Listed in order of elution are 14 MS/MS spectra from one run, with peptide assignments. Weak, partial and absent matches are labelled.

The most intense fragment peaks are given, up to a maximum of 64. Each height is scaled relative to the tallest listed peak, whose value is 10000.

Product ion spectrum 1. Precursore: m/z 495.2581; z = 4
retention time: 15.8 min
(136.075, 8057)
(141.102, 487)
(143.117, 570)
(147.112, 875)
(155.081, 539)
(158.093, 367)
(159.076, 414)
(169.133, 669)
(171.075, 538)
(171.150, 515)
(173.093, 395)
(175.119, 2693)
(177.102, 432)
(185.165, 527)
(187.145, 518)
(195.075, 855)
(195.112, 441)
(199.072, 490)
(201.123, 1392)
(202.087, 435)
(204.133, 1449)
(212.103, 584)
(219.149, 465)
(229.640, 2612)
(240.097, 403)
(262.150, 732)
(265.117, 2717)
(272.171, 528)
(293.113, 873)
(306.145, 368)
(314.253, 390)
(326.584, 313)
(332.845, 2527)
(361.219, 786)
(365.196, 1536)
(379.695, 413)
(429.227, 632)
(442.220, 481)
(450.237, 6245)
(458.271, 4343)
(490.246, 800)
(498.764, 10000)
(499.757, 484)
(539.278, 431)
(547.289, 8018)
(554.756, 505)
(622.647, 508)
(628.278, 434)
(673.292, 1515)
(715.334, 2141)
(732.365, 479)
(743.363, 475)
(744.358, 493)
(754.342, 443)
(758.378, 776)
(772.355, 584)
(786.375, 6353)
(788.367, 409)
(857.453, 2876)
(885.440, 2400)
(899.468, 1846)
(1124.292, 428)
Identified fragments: y1 +R = 175.119, y2 +P = 272.171, y8 = 899.468, y8^2 = 450.237, y9^2 +P = 498.764, y9^3 = 332.845, y10^2 +P = 547.289, y10^3 = 365.196, b2 +LS = 201.123, b6 = 715.334, b7 +A = 786.375, b8 +V = 885.440, y1-NH3 = 158.093, y9-NH3^2 = 490.246, a7 = 758.378, TG internal = 159.076, PP internal = 195.112
Putative IDs:
* LSNRDEAVPPPSTGERPR, 0.90
Bonds covered: 8 of 17
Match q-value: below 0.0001
Residues the ladder does not order: L1-S2, N3-E6, P11-R16

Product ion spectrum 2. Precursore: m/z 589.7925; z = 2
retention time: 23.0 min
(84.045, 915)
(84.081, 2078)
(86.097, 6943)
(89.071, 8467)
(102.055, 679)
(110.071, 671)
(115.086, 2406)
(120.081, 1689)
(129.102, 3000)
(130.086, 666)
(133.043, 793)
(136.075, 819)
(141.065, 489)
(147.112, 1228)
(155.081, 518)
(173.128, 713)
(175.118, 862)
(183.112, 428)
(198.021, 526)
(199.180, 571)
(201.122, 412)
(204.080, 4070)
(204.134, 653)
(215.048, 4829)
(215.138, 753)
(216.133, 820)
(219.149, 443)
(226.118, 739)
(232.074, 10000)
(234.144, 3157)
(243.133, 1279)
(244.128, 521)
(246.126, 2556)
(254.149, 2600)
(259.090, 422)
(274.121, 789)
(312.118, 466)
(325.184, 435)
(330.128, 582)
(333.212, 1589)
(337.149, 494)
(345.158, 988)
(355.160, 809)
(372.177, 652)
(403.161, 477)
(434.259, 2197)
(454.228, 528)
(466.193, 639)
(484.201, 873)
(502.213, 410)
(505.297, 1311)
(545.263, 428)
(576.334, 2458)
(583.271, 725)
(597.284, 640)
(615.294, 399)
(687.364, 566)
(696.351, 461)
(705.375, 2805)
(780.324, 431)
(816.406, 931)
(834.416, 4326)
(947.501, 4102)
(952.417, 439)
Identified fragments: y1 +K = 147.112, y2 +S = 234.144, y3 +V = 333.212, y4 +T = 434.259, y5 +A = 505.297, y6 +A = 576.334, y7 +E = 705.375, y8 +E = 834.416, y9 +L = 947.501, b2 +AC[+57.0215] = 232.074, b3 +L = 345.158, y1-H2O = 129.102, y1-NH3 = 130.086, y2-H2O = 216.133, y7-H2O = 687.364, y8-H2O = 816.406, y10-H2O^2 = 545.263, a2 = 204.080, TV-CO internal = 173.128, TV-H2O internal = 183.112, TV internal = 201.122, LE-CO internal = 215.138, AAT-H2O internal = 226.118, LE internal = 243.133, AAT internal = 244.128, C[+57.0215]L-CO internal = 246.126, EE internal = 259.090, C[+57.0215]L internal = 274.121, EEA-H2O internal = 312.118, EEA internal = 330.128, LEE internal = 372.177, C[+57.0215]LE internal = 403.161, Imm-E-H2O = 84.045, Imm-K-NH3 = 84.081, Imm-L/I = 86.097, Imm-E = 102.055, Imm-C(cam) = 133.043
Putative IDs:
* AC[+57.0215]LEEAATVSK, 0.99
Bonds covered: 9 of 10
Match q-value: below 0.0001
Residues the ladder does not order: A1-C2

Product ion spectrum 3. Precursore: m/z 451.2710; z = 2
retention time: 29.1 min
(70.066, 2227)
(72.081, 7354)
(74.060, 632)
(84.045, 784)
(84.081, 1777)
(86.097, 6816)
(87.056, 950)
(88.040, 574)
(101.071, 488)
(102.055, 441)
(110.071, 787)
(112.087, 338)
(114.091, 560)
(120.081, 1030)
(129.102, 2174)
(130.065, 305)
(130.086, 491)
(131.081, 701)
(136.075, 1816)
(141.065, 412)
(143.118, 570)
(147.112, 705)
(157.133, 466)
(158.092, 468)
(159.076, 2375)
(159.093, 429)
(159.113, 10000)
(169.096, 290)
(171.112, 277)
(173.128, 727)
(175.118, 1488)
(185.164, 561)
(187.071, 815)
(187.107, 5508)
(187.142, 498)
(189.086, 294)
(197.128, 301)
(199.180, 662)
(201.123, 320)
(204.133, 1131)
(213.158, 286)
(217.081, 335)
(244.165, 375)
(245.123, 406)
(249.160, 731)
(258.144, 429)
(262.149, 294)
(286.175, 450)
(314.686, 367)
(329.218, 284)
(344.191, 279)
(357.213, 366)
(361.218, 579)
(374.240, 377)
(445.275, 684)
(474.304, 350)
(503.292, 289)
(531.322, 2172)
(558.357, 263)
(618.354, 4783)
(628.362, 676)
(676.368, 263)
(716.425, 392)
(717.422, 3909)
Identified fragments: y1 +K = 147.112, y5 = 531.322, y6 +S = 618.354, y1-H2O = 129.102, y1-NH3 = 130.086, y2-NH3 = 201.123, a2 = 199.180, LGS internal = 258.144, LGSV internal = 357.213, Imm-V = 72.081, Imm-K-NH3 = 84.081, Imm-L/I = 86.097, Imm-D = 88.040
Putative IDs:
* ILGSVDVAK, 0.90
Bonds covered: 3 of 8
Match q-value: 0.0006
Residues the ladder does not order: I1-G3, V5-A8

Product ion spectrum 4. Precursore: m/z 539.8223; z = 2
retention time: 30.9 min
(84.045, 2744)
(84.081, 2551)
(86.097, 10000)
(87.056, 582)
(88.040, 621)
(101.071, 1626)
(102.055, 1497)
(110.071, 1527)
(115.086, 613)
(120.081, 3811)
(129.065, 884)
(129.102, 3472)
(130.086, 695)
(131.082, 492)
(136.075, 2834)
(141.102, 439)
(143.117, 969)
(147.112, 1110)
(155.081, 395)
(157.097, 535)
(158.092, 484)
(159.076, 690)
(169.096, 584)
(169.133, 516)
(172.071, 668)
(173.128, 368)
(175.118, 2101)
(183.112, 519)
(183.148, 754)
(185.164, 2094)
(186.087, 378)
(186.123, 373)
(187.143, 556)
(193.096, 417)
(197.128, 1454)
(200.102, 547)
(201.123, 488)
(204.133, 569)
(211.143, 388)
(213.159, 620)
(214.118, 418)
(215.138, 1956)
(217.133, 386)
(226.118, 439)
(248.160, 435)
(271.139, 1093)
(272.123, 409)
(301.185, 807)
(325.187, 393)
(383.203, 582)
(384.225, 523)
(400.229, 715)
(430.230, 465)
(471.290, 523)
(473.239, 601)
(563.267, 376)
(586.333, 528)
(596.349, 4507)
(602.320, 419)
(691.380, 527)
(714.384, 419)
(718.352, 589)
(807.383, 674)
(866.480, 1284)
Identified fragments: y1 +R = 175.118, y3 +PQ = 400.229, y5 +PV = 596.349, y8 +NGV = 866.480, b2 +LV = 213.159, b4 +NG = 384.225, y1-NH3 = 158.092, y3-NH3 = 383.203, a2 = 185.164, VNG internal = 271.139, VPQ internal = 325.187, Imm-Q-NH3 = 84.045, Imm-L/I = 86.097, Imm-N = 87.056, Imm-Q = 101.071
Putative IDs:
* LVNGVPVPQR, 0.98
Bonds covered: 5 of 9
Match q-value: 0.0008
Residues the ladder does not order: L1-V2, N3-G4, P6-V7, P8-Q9

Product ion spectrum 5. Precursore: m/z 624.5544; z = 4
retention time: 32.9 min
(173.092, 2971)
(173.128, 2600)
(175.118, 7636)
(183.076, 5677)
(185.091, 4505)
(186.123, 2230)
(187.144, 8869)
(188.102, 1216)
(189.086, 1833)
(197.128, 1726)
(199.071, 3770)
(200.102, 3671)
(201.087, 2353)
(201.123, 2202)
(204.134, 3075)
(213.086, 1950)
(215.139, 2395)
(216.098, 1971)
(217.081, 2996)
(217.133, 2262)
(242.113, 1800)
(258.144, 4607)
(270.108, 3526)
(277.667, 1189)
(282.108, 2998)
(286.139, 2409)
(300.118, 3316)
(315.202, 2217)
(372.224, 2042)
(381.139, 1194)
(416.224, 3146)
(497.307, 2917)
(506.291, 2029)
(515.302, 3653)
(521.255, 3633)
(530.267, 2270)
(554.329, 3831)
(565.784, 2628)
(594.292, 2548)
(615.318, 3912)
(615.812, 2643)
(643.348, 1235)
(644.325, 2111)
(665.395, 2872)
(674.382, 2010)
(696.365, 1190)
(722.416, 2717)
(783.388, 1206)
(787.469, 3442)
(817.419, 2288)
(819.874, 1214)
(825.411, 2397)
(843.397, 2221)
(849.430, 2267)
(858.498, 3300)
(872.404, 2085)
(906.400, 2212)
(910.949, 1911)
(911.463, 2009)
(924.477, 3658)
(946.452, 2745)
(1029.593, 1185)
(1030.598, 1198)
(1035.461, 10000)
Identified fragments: y5 = 674.382, y6 +L = 787.469, y7 +A = 858.498, y15^2 = 910.949, b2 +AQ = 200.102, y2-H2O = 258.144, b2-NH3 = 183.076
Putative IDs:
* AQGTETSGKEFDEEQALIREEK, 0.60

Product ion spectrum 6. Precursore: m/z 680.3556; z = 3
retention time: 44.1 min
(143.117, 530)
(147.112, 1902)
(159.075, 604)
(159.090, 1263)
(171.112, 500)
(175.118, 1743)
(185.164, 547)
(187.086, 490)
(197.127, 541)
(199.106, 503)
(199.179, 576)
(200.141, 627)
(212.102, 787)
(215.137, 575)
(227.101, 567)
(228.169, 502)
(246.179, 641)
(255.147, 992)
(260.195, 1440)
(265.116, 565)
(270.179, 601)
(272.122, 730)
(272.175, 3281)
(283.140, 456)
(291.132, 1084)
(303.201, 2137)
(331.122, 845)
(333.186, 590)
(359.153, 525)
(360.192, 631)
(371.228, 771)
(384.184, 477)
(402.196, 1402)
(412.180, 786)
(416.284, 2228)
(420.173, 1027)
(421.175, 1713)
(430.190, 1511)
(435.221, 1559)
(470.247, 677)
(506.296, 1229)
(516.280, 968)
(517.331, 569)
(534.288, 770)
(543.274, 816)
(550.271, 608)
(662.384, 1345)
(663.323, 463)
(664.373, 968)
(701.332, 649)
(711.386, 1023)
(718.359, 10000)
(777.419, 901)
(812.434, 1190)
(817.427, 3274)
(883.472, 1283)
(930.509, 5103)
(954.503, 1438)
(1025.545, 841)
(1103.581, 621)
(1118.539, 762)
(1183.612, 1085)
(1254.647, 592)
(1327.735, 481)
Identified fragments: y1 +R = 175.118, y3 +GT = 333.186, y4 +H = 470.247, y7 +GAL = 711.386, y8 +T = 812.434, y9 +A = 883.472, y10 +A = 954.503, y11 +A = 1025.545, y13 +GT = 1183.612, y14 +A = 1254.647, a2 = 272.175, Imm-W = 159.090
Putative IDs:
* WIGTAAANAGTAAATGALHGTR, 0.90
Bonds covered: 10 of 21
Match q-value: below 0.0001
Residues the ladder does not order: W1-N8, G10-T11, G16-L18, G20-T21

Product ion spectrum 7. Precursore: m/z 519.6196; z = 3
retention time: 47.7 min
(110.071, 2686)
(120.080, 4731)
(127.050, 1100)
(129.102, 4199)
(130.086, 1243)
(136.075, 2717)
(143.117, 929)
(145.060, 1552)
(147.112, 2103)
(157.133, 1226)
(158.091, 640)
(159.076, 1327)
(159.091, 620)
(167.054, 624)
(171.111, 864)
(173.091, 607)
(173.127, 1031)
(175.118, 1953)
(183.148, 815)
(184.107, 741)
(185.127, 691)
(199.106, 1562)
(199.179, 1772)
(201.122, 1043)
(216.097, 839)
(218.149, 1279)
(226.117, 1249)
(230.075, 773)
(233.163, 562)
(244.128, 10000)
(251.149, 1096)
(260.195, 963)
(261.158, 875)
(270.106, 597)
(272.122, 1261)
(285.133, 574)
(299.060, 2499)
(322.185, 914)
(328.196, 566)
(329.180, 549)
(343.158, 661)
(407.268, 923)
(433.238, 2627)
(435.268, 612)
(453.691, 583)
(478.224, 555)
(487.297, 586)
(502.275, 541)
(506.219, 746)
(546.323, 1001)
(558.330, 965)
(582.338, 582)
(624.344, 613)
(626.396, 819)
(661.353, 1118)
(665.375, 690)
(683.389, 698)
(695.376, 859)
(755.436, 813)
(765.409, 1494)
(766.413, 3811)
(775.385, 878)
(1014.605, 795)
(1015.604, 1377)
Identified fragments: y1 +K = 147.112, y2 +A = 218.149, y4 +SQ = 433.238, y5 +L = 546.323, y6 +D = 661.353, y7 +N = 775.385, b2 +LA = 185.127, b4 +LH = 435.268, b5 +F = 582.338, b6 +T = 683.389, y1-H2O = 129.102, y1-NH3 = 130.086, y2-NH3 = 201.122, y3-H2O = 328.196, y3-NH3 = 329.180, b6-H2O = 665.375, a2 = 157.133, ALH internal = 322.185, NDL internal = 343.158, Imm-H = 110.071, Imm-F = 120.080
Putative IDs:
* LALHFTVNDLSQAK, 0.99
Bonds covered: 10 of 13
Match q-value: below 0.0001
Residues the ladder does not order: L1-A2, L3-H4, S11-Q12

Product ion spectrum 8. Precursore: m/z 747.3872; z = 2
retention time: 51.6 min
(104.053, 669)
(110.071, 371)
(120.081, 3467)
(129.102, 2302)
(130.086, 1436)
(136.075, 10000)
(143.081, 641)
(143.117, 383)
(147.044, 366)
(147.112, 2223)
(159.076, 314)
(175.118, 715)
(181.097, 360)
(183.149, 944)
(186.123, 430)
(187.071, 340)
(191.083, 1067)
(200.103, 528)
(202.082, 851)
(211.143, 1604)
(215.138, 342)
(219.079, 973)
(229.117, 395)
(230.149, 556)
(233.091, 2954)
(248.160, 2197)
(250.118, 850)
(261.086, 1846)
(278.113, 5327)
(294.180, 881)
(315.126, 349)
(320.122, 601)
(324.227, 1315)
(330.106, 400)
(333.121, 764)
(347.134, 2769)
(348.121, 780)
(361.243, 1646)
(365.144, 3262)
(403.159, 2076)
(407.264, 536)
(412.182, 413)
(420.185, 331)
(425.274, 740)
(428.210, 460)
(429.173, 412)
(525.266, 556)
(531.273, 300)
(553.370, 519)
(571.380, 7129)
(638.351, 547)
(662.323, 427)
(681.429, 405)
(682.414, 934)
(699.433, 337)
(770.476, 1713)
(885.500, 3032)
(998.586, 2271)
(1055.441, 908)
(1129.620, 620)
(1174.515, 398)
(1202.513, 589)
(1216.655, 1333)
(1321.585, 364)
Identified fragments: y1 +K = 147.112, y2 +T = 248.160, y3 +L = 361.243, y5 +PL = 571.380, y6 +Q = 699.433, y7 +A = 770.476, y8 +D = 885.500, y9 +L = 998.586, y10 +M = 1129.620, y11 +S = 1216.655, b2 +YN = 278.113, b3 +S = 365.144, y1-H2O = 129.102, y1-NH3 = 130.086, y2-H2O = 230.149, y5-H2O = 553.370, y6-H2O = 681.429, y6-NH3 = 682.414, b2-NH3 = 261.086, b3-H2O = 347.134, b3-NH3 = 348.121, a2 = 250.118, DA-CO internal = 159.076, PL-CO internal = 183.149, DA internal = 187.071, SM-CO internal = 191.083, AQ internal = 200.103, NS internal = 202.082, PL internal = 211.143, LT internal = 215.138, SM internal = 219.079, LD internal = 229.117, PLL internal = 324.227, NSM internal = 333.121, DAQP internal = 412.182, PLLT internal = 425.274, LDAQ internal = 428.210, Imm-M = 104.053, Imm-Y = 136.075
Putative IDs:
* YNSMLDAQPLLTK, 0.99
Bonds covered: 10 of 12
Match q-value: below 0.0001
Residues the ladder does not order: Y1-N2, P9-L10

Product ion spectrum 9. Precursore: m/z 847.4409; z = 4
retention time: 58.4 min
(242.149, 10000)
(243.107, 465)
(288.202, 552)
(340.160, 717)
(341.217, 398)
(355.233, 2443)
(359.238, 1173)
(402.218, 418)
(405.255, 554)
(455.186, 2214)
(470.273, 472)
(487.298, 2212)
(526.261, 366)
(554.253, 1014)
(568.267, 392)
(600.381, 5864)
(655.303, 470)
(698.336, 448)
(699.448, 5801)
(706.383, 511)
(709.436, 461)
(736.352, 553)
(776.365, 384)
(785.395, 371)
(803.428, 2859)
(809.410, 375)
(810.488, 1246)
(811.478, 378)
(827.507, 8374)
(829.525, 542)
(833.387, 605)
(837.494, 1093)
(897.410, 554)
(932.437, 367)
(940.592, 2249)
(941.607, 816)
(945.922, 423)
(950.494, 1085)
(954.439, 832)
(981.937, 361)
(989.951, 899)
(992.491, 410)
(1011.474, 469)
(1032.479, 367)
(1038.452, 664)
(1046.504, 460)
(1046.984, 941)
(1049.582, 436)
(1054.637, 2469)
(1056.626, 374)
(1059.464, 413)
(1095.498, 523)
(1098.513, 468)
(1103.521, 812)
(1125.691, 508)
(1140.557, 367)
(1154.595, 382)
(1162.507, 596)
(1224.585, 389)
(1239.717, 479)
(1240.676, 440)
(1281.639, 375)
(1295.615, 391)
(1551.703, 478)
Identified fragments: y2 +LR = 288.202, y3 +A = 359.238, y4 +Q = 487.298, y5 +I = 600.381, y6 +V = 699.448, y7 +Q = 827.507, y8 +I = 940.592, y9 +N = 1054.637, y11 +NA = 1239.717, b2 +IQ = 242.149, b3 +L = 355.233, b7 = 809.410, y4-NH3 = 470.273, y7-NH3 = 810.488, b9-NH3 = 992.491, QN internal = 243.107, PQN internal = 340.160, IQV internal = 341.217, PQND internal = 455.186, PQNDV internal = 554.253, PQNDVT internal = 655.303
Putative IDs:
* IQLPQNDVTFEQVHQQNQNANIQVIQALR, 0.90
Bonds covered: 12 of 28
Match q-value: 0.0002
Residues the ladder does not order: I1-Q2, P4-D7, V8-Q18, N19-A20, L28-R29

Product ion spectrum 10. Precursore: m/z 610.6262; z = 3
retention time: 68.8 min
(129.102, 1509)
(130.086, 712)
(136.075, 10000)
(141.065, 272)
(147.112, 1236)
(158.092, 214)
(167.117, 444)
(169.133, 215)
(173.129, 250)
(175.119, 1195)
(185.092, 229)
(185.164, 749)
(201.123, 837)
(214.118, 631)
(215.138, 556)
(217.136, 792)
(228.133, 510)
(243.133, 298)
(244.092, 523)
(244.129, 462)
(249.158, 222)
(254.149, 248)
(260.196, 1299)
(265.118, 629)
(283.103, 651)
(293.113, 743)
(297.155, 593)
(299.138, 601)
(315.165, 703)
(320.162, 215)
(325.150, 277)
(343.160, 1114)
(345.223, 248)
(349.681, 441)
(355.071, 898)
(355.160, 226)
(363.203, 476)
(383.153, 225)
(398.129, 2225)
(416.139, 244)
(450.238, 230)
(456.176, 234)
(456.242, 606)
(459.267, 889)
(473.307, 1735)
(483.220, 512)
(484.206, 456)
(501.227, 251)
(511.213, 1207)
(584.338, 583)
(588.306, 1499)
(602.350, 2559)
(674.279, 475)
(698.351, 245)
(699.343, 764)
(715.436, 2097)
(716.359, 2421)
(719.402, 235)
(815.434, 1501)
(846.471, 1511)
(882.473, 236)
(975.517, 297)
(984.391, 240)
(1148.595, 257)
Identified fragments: y1 +K = 147.112, y2 +I = 260.196, y5 +GGV = 473.307, y6 +E = 602.350, y7 +I = 715.436, y8 +M = 846.471, y9 +E = 975.517, b4 = 416.139, b8 = 984.391, y1-H2O = 129.102, y1-NH3 = 130.086, y6-H2O = 584.338, b3-H2O = 283.103, b4-H2O = 398.129, b5-H2O = 511.213, b6-H2O = 674.279, GGV internal = 214.118, IE-CO internal = 215.138, IE internal = 243.133, EGG internal = 244.092, YE-CO internal = 265.118, YE internal = 293.113, NDL internal = 343.160, YYE internal = 456.176, Imm-Y = 136.075
Putative IDs:
* EGNDLYYEMIEGGVIK, 0.99
Bonds covered: 8 of 15
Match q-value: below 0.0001
Residues the ladder does not order: E1-D4, L5-Y7, G12-V14

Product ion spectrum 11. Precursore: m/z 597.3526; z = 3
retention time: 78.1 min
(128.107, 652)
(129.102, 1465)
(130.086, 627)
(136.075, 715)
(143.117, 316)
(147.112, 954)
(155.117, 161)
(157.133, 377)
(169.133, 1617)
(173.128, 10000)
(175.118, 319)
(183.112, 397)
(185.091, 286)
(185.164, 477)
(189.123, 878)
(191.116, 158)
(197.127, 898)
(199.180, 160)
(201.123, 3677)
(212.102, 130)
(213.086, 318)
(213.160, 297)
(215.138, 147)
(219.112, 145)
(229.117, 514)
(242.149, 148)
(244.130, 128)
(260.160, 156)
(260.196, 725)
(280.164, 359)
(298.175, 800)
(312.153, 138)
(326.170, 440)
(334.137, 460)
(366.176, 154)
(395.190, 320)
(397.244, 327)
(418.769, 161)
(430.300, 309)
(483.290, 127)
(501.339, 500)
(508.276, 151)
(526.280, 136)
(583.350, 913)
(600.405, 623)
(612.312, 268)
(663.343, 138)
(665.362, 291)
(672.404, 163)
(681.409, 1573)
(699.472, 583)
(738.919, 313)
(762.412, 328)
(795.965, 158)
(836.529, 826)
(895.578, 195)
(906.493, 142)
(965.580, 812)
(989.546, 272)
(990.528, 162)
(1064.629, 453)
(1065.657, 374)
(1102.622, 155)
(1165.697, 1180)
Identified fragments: y1 +K = 147.112, y2 +L = 260.196, y4 +GI = 430.300, y5 +A = 501.339, y6 +V = 600.405, y7 +V = 699.472, y8 +H = 836.529, y8^2 = 418.769, y9 +E = 965.580, y9^2 = 483.290, y10 +V = 1064.629, y11 +T = 1165.697, y11^2 = 583.350, y13^2 +PV = 681.409, y14^2 +D = 738.919, b2 +TV = 201.123, b5 +LDP = 526.280, y1-H2O = 129.102, y1-NH3 = 130.086, y13-H2O^2 = 672.404, b2-H2O = 183.112, b5-H2O = 508.276, a2 = 173.128, PV-CO internal = 169.133, DP-CO internal = 185.091, VL-CO internal = 185.164, PV internal = 197.127, DP internal = 213.086, VL internal = 213.160, LD internal = 229.117, AGI internal = 242.149, PVT-H2O internal = 280.164, PVT internal = 298.175, DPV internal = 312.153, LDP internal = 326.170, VEH internal = 366.176, PVTV internal = 397.244, PVTVEH internal = 663.343
Putative IDs:
* TVLDPVTVEHVVAGILK, 0.99
Bonds covered: 14 of 16
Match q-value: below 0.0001
Residues the ladder does not order: T1-V2, G14-I15

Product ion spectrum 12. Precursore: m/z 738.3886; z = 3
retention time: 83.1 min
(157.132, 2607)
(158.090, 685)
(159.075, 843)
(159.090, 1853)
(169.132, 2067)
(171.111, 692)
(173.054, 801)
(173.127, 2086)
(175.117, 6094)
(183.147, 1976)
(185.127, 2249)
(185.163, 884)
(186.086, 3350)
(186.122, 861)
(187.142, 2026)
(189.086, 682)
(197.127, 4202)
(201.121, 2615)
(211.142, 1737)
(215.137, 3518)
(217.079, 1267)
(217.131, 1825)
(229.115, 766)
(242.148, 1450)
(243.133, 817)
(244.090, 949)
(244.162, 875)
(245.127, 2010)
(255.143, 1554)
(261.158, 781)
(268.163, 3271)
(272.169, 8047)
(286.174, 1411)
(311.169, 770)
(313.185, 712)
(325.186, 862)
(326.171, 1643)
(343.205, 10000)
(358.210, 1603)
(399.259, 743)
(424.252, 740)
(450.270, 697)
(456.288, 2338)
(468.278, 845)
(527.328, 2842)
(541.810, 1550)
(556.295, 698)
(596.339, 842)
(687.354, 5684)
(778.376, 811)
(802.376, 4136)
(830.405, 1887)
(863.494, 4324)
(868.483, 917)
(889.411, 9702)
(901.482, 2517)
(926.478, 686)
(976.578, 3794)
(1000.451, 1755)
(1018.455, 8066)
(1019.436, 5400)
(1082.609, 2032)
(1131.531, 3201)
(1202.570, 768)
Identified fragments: y1 +R = 175.117, y2 +P = 272.169, y3 +A = 343.205, y4 +L = 456.288, y5 +A = 527.328, y6 +C[+57.0215] = 687.354, y7 +D = 802.376, y8 +S = 889.411, y9 +E = 1018.455, y10 +L = 1131.531, y11 +A = 1202.570, b2 +LT = 215.137, b3 +A = 286.174, b4 +L = 399.259, b11 = 1082.609, y1-NH3 = 158.090, y2-NH3 = 255.143, y9-H2O = 1000.451, b2-H2O = 197.127, b3-H2O = 268.163, b6-H2O = 596.339, a2 = 187.142, AL-CO internal = 157.132, VA internal = 171.111, SI-CO internal = 173.127, AL internal = 185.127, AN internal = 186.086, ES-CO internal = 189.086, SI internal = 201.121, ES internal = 217.079, LQ internal = 242.148, LE internal = 243.133, ALQ internal = 313.185
Putative IDs:
* LTALQSIVANALESDC[+57.0215]ALAPR, 0.99
Bonds covered: 14 of 20
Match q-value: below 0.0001
Residues the ladder does not order: L1-T2, Q5-N10

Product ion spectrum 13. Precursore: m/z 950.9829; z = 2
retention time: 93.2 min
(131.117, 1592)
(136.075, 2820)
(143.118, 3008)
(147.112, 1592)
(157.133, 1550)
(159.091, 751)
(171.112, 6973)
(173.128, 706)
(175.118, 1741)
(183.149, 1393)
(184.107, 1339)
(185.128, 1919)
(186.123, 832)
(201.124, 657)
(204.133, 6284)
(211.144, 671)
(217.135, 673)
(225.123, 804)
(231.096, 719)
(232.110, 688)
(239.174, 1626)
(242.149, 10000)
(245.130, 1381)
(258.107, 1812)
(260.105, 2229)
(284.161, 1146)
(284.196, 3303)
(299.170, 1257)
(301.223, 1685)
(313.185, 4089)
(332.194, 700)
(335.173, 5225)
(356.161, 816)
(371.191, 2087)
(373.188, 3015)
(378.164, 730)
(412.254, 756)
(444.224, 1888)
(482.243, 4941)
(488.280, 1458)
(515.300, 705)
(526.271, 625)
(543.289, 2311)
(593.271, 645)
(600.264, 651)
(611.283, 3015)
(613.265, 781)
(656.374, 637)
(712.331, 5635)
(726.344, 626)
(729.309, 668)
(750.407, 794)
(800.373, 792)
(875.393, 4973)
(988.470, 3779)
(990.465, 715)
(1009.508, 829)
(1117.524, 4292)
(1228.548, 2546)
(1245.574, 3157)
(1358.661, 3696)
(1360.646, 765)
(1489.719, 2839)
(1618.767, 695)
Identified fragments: y1 +K = 147.112, y2 +G = 204.133, y3 +M = 335.173, y4 +F = 482.243, y5 +E = 611.283, y6 +T = 712.331, y7 +Y = 875.393, y8 +L = 988.470, y9 +E = 1117.524, y10 +Q = 1245.574, y11 +L = 1358.661, b2 +VA = 171.112, b3 +I = 284.196, b4 +Q = 412.254, b5 +M = 543.289, b6 +L = 656.374, y2-H2O = 186.123, y5-H2O = 593.271, y10-NH3 = 1228.548, y13-H2O^2 = 800.373, b5-NH3 = 526.271, a2 = 143.118, a5 = 515.300, AI-CO internal = 157.133, AI internal = 185.128, ML-CO internal = 217.135, TE internal = 231.096, QM-CO internal = 232.110, IQ internal = 242.149, ML internal = 245.130, QE internal = 258.107, QM internal = 260.105, AIQ internal = 313.185, LQE internal = 371.191, IQM internal = 373.188, TEF internal = 378.164, AIQM internal = 444.224, Imm-Y = 136.075
Putative IDs:
* VAIQMLQELYTEFMGK, 0.99
Bonds covered: 14 of 15
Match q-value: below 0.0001
Residues the ladder does not order: V1-A2

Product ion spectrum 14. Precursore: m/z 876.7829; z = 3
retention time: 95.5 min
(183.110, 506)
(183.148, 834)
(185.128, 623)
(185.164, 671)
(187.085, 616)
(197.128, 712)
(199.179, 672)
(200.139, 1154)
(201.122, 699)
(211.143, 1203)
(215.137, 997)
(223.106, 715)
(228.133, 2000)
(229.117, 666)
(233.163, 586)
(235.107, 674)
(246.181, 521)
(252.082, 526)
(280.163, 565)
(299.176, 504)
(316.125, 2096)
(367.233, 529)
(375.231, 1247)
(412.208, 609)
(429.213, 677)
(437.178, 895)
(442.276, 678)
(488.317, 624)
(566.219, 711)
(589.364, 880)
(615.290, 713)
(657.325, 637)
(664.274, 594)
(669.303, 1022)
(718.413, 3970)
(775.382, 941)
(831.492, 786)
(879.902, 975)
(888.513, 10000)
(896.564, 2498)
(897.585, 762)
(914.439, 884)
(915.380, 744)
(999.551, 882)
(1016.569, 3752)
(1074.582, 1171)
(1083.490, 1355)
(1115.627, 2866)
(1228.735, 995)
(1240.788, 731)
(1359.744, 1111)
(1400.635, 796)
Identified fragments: y3 +SLR = 375.231, y4 +L = 488.317, y5 +T = 589.364, y6 +E = 718.413, y7 +I = 831.492, y8 +G = 888.513, y9 +Q = 1016.569, y10 +V = 1115.627, y11 +I = 1228.735, y12 +M = 1359.744, b2 +NL = 228.133, b6 = 615.290, b11 = 1083.490, y9-NH3 = 999.551, b7-NH3 = 669.303, a2 = 200.139, LS-H2O internal = 183.110, LA internal = 185.128, TL-H2O internal = 197.128, LS internal = 201.122, TL internal = 215.137
Putative IDs:
* NLGGC[+57.0215]LAPDNAWMIVQGIETLSLR, 0.99
Bonds covered: 13 of 23
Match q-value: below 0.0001
Residues the ladder does not order: N1-L2, G3-L6, A7-A11, S22-R24

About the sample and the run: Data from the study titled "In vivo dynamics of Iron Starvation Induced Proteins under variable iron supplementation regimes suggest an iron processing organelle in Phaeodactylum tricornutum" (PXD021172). Species of origin: Phaeodactylum tricornutum. Conditions of this sample: material: cells. Digested with trypsin. MS used: Q Exactive Plus.